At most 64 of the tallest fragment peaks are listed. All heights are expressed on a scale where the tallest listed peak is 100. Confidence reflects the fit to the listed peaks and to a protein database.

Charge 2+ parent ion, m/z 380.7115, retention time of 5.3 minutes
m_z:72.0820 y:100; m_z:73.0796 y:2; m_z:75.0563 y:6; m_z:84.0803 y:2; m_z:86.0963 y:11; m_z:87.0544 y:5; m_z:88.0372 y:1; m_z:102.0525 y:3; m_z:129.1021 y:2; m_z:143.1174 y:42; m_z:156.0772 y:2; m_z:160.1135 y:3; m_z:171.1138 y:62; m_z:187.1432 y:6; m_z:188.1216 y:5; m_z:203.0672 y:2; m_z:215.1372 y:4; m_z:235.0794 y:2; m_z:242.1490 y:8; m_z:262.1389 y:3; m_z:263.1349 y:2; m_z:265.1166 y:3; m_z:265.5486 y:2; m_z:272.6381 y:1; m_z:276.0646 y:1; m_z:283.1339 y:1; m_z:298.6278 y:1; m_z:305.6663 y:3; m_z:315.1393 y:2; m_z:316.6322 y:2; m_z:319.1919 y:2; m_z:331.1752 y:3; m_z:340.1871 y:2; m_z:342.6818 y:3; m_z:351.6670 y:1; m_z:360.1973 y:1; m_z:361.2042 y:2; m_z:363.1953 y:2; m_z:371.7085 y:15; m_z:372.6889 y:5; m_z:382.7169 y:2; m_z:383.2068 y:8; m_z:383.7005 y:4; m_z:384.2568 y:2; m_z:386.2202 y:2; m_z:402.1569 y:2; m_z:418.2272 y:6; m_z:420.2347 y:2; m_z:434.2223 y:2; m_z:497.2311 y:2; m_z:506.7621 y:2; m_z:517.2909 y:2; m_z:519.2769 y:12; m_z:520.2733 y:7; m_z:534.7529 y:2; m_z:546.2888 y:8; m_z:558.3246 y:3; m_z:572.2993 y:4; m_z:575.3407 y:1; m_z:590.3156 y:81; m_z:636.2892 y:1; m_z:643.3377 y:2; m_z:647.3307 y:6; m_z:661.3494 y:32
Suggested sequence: VAATGVDK
P(correct): 99%
PTMs: none; Theoretical neutral mass: 759.4127 Da; Intensity explained: 72%; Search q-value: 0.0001; From protein: Transmembrane protein (MEALZ_3950, G4T0K2); Location: 195-202; Species: Methylotuvimicrobium alcaliphilum; Measured neutral mass: 759.408 Da
Fragment assignments:
m_z:72.0820 y:100 id:immonium V; m_z:73.0796 y:2 id:unassigned; m_z:75.0563 y:6 id:unassigned; m_z:84.0803 y:2 id:immonium K-NH3; m_z:86.0963 y:11 id:unassigned; m_z:87.0544 y:5 id:unassigned; m_z:88.0372 y:1 id:unassigned; m_z:102.0525 y:3 id:unassigned; m_z:129.1021 y:2 id:y1-H2O; m_z:143.1174 y:42 id:a2; m_z:156.0772 y:2 id:unassigned; m_z:160.1135 y:3 id:unassigned; m_z:171.1138 y:62 id:b2; m_z:187.1432 y:6 id:unassigned; m_z:188.1216 y:5 id:unassigned; m_z:203.0672 y:2 id:unassigned; m_z:215.1372 y:4 id:unassigned; m_z:235.0794 y:2 id:unassigned; m_z:242.1490 y:8 id:b3; m_z:262.1389 y:3 id:y2; m_z:263.1349 y:2 id:unassigned; m_z:265.1166 y:3 id:unassigned; m_z:265.5486 y:2 id:unassigned; m_z:272.6381 y:1 id:unassigned; m_z:276.0646 y:1 id:unassigned; m_z:283.1339 y:1 id:unassigned; m_z:298.6278 y:1 id:unassigned; m_z:305.6663 y:3 id:unassigned; m_z:315.1393 y:2 id:unassigned; m_z:316.6322 y:2 id:unassigned; m_z:319.1919 y:2 id:unassigned; m_z:331.1752 y:3 id:y7(2+); m_z:340.1871 y:2 id:unassigned; m_z:342.6818 y:3 id:unassigned; m_z:351.6670 y:1 id:unassigned; m_z:360.1973 y:1 id:unassigned; m_z:361.2042 y:2 id:y3; m_z:363.1953 y:2 id:unassigned; m_z:371.7085 y:15 id:p-H2O(2+); m_z:372.6889 y:5 id:unassigned; m_z:382.7169 y:2 id:unassigned; m_z:383.2068 y:8 id:unassigned; m_z:383.7005 y:4 id:unassigned; m_z:384.2568 y:2 id:unassigned; m_z:386.2202 y:2 id:unassigned; m_z:402.1569 y:2 id:unassigned; m_z:418.2272 y:6 id:y4; m_z:420.2347 y:2 id:unassigned; m_z:434.2223 y:2 id:unassigned; m_z:497.2311 y:2 id:unassigned; m_z:506.7621 y:2 id:unassigned; m_z:517.2909 y:2 id:unassigned; m_z:519.2769 y:12 id:y5; m_z:520.2733 y:7 id:unassigned; m_z:534.7529 y:2 id:unassigned; m_z:546.2888 y:8 id:unassigned; m_z:558.3246 y:3 id:unassigned; m_z:572.2993 y:4 id:y6-H2O; m_z:575.3407 y:1 id:unassigned; m_z:590.3156 y:81 id:y6; m_z:636.2892 y:1 id:unassigned; m_z:643.3377 y:2 id:y7-H2O; m_z:647.3307 y:6 id:unassigned; m_z:661.3494 y:32 id:y7

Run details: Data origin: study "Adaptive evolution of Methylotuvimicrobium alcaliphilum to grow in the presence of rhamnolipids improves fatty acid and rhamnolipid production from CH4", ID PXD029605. Sample species: Methylotuvimicrobium alcaliphilum 20Z. Batch cultures in 10 ml Pi medium (3% NaCl) under methane:air at 30°C; cells harvested at 24 and 48 h, stored at −80°C; whole-proteome digestion and LC-MS/MS per published protocol; label-free NSAF quantification. Digestion of the proteins employed trypsin. The instrument in this experiment was 6550 iFunnel Q-TOF LC/MS.